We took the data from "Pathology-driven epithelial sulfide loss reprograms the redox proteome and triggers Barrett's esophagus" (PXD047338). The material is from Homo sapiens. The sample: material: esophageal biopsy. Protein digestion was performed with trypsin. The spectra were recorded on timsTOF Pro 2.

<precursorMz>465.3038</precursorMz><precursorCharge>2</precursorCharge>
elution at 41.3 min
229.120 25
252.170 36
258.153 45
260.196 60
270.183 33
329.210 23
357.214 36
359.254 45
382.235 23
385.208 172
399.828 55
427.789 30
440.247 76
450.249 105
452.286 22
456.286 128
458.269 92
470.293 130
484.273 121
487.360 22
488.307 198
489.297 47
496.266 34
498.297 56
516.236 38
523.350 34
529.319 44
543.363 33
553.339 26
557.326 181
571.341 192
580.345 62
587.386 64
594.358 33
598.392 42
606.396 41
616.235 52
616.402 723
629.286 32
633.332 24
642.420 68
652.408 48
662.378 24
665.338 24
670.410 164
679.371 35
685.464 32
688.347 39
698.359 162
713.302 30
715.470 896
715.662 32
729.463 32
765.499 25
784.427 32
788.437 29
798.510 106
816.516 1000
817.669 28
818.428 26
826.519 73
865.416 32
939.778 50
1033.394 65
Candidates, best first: {"ITVKEVLK": "secure, 99%"}
Modifications: none | Error: -2.9 ppm | Intensity explained: 59% | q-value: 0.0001 | From protein: Periplakin (PPL, O60437) | Protein positions: 1112-1119 | Order not fixed by the main ion series: L7-K8
What each peak is: 260.20 y2 +LK, 488.31 y4 +EV, 616.40 y5 +K, 715.47 y6 +V, 816.52 y7 +T, 571.34 b5, 670.41 b6 +V, 470.29 y4-18, 598.39 y5-18, 798.51 y7-18, 553.34 b5-18, 652.41 b6-18, 642.42 a6, 357.21 VKE internal